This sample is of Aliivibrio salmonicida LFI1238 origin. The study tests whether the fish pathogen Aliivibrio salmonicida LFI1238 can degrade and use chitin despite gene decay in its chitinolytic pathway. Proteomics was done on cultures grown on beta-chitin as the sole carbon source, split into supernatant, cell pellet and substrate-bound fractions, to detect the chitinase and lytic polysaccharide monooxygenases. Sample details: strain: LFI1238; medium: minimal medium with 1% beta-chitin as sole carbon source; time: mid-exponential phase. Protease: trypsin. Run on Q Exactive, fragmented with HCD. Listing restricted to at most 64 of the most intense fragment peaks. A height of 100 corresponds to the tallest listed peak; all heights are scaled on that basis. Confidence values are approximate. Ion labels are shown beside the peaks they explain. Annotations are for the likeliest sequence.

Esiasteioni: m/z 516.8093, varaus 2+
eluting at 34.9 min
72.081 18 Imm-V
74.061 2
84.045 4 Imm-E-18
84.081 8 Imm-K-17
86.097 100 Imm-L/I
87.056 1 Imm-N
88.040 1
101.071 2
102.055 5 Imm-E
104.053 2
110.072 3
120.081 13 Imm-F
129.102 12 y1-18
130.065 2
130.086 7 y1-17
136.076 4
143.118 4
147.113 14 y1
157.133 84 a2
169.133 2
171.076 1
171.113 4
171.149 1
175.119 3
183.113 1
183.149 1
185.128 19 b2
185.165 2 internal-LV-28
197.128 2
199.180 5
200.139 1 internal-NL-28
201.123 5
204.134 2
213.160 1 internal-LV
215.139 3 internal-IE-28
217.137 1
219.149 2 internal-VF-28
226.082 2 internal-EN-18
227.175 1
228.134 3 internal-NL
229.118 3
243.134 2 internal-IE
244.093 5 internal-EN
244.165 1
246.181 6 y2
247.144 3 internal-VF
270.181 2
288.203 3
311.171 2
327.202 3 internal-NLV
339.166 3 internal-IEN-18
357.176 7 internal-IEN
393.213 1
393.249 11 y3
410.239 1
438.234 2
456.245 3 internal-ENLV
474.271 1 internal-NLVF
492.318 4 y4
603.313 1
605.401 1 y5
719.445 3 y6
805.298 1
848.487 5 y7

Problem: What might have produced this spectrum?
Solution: {"AIENLVFVK": "confident"}

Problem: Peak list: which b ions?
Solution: b2.

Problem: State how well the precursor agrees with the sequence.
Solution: Calculation gives m/z 516.8080, hence an error of +2.4 ppm.

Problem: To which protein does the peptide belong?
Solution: Lipoprotein (VSAL_p840_39, B6ET10), residues 66 to 74; number of other genes with the same peptide: 1.

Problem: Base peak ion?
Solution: That's Imm-L/I at m/z 86.097, in other words the immonium ion of leucine or isoleucine.